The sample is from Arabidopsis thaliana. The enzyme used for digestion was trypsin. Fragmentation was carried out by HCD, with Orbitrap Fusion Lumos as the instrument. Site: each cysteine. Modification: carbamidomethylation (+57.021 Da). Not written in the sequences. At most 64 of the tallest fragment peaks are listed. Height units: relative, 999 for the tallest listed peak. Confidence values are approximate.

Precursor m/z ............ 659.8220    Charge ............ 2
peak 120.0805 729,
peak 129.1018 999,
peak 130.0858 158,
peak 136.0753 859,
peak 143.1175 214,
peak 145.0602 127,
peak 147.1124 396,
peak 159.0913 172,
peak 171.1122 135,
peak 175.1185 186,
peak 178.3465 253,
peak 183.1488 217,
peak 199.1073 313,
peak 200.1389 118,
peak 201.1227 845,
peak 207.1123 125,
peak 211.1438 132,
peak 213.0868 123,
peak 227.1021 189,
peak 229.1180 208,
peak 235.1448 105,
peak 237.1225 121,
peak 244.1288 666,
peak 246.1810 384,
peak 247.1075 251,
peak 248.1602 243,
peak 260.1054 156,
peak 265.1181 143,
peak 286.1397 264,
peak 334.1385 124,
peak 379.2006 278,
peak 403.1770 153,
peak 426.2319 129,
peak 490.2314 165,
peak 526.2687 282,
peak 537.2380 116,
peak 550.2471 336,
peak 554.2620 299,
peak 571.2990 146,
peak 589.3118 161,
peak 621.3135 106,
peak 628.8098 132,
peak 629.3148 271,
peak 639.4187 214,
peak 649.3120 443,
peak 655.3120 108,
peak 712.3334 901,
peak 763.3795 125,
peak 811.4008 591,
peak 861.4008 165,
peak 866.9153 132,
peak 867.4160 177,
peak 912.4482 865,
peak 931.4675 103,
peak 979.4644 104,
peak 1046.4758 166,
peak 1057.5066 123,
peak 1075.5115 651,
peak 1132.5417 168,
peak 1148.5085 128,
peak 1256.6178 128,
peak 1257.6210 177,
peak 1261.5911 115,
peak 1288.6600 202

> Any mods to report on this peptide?
No, there is none to report.

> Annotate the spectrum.
147.1124 is y1 +K | 248.1602 is y2 +T | 379.2006 is y3 +M | 526.2687 is y4 +F | 655.3120 is y5 +E | 712.3334 is y6 +G | 811.4008 is y7 +V | 912.4482 is y8 +T | 1075.5115 is y9 +Y | 145.0602 is b2 +SG | 244.1288 is b3 +V | 129.1018 is y1-H2O | 130.0858 is y1-NH3 | 1057.5066 is y9-H2O | 490.2314 is b5-H2O | 201.1227 is int. TV | 237.1225 is int. YT-CO | 247.1075 is int. YT-H2O | 265.1181 is int. YT | 286.1397 is int. VGE | 334.1385 is int. GEF | 120.0805 is F immonium | 136.0753 is Y immonium

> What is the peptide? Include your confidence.
SGVYTVGEFMTK [confident]

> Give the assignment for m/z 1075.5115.
You are looking at y9 at m/z 1075.5115, which corresponds to the last 9 residues (YTVGEFMTK), charge 1+.